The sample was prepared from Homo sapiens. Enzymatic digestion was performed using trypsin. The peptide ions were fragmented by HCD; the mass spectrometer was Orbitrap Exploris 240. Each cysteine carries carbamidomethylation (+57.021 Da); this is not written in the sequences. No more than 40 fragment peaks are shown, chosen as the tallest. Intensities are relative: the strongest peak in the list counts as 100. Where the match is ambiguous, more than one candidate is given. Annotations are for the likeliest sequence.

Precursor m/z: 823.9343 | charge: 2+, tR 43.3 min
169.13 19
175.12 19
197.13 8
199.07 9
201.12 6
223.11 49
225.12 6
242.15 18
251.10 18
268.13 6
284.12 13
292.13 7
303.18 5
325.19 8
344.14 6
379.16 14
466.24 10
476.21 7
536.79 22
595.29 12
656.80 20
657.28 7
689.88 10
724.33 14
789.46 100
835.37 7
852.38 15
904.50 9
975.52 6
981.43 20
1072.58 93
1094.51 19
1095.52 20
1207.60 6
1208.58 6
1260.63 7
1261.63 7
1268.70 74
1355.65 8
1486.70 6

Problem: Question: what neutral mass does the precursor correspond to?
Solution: 1645.854 Da, where the mass equals 2 times (m/z − 1.00728).

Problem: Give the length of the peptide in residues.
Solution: 15 residues.

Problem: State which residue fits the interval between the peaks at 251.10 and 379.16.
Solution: The difference is 128.06, which corresponds to glutamine (Q), residue mass 128.06.

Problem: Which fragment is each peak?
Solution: 175.12 = y1 | 789.46 = y7 | 904.50 = y8 | 975.52 = y9 | 1072.58 = y10 | 536.79 = y10²⁺ | 1268.70 = y12 | 251.10 = b2 | 379.16 = b3 | 476.21 = b4 | 689.88 = y13-H2O²⁺ | 223.11 = a2 | 169.13 = internal PV-CO | 197.13 = internal PV | 284.12 = internal PAD | 292.13 = internal YQ | 325.19 = internal QPV

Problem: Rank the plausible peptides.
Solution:
#1 SYQPVPADPFAIVSR	99%